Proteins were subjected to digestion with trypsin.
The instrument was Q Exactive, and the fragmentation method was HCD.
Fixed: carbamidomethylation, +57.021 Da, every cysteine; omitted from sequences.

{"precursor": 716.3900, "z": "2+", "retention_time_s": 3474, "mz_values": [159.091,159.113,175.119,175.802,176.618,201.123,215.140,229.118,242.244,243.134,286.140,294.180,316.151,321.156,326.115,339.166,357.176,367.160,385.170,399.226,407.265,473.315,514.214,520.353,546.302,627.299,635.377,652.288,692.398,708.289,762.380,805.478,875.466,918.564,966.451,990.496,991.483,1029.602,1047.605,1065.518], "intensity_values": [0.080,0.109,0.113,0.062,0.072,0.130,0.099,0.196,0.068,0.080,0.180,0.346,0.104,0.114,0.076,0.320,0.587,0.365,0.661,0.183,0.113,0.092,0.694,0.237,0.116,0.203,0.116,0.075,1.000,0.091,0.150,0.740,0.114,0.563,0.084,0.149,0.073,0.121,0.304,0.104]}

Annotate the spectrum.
[(294.180, "y2"), (407.265, "y3"), (520.353, "y4"), (635.377, "y5"), (692.398, "y6"), (805.478, "y7"), (918.564, "y8"), (1047.605, "y9"), (385.170, "b4"), (514.214, "b5"), (627.299, "b6"), (1029.602, "y9-H2O"), (367.160, "b4-H2O"), (357.176, "a4"), (201.123, "int VE-CO"), (215.140, "int EL-CO"), (229.118, "int VE"), (243.134, "int EL"), (286.140, "int LGD"), (316.151, "int SVE"), (399.226, "int LLGD")]

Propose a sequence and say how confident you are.
(pyro)-QSSVELLGDLLFK
Assignment confidence: 99%